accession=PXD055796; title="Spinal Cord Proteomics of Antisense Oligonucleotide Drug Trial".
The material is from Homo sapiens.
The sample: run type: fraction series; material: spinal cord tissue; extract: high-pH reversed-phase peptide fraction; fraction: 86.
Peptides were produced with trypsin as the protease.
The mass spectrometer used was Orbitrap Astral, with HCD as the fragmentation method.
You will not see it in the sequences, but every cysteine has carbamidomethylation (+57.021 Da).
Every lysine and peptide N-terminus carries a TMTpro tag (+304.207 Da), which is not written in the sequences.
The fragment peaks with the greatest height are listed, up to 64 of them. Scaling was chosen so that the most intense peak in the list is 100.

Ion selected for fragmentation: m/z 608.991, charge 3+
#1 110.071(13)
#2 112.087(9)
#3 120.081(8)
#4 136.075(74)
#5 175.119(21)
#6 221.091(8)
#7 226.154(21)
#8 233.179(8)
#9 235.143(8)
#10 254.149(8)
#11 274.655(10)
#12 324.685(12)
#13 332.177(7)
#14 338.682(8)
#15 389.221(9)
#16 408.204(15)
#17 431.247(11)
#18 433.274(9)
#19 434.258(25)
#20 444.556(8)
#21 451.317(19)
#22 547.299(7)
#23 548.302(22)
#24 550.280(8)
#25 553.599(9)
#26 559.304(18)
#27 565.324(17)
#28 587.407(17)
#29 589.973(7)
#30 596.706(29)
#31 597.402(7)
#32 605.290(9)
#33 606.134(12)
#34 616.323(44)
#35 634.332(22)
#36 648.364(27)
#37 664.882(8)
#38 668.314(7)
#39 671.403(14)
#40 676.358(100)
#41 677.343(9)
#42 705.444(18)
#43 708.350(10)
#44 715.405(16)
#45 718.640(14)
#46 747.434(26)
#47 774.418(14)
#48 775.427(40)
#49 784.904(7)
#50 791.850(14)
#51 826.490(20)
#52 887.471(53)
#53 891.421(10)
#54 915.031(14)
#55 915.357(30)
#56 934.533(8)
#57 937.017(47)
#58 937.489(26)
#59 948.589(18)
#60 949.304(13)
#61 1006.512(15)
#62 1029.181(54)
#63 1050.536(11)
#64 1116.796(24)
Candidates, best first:
- EGGQVYGTLGGMLT[-18.0106]R, leaning, 80%
Explained peaks:
#1 110.071(13) = unknown
#2 112.087(9) = immonium R-NH3
#3 120.081(8) = unknown
#4 136.075(74) = immonium Y
#5 175.119(21) = y1
#6 221.091(8) = unknown
#7 226.154(21) = unknown
#8 233.179(8) = unknown
#9 235.143(8) = unknown
#10 254.149(8) = unknown
#11 274.655(10) = unknown
#12 324.685(12) = unknown
#13 332.177(7) = unknown
#14 338.682(8) = unknown
#15 389.221(9) = unknown
#16 408.204(15) = unknown
#17 431.247(11) = unknown
#18 433.274(9) = unknown
#19 434.258(25) = b1
#20 444.556(8) = unknown
#21 451.317(19) = unknown
#22 547.299(7) = unknown
#23 548.302(22) = b3
#24 550.280(8) = unknown
#25 553.599(9) = unknown
#26 559.304(18) = y5
#27 565.324(17) = unknown
#28 587.407(17) = unknown
#29 589.973(7) = unknown
#30 596.706(29) = unknown
#31 597.402(7) = unknown
#32 605.290(9) = unknown
#33 606.134(12) = unknown
#34 616.323(44) = y6
#35 634.332(22) = unknown
#36 648.364(27) = a4
#37 664.882(8) = unknown
#38 668.314(7) = unknown
#39 671.403(14) = unknown
#40 676.358(100) = b4
#41 677.343(9) = unknown
#42 705.444(18) = unknown
#43 708.350(10) = unknown
#44 715.405(16) = unknown
#45 718.640(14) = unknown
#46 747.434(26) = a5
#47 774.418(14) = unknown
#48 775.427(40) = b5
#49 784.904(7) = unknown
#50 791.850(14) = unknown
#51 826.490(20) = unknown
#52 887.471(53) = y9
#53 891.421(10) = unknown
#54 915.031(14) = unknown
#55 915.357(30) = unknown
#56 934.533(8) = unknown
#57 937.017(47) = unknown
#58 937.489(26) = unknown
#59 948.589(18) = unknown
#60 949.304(13) = unknown
#61 1006.512(15) = unknown
#62 1029.181(54) = unknown
#63 1050.536(11) = y10
#64 1116.796(24) = unknown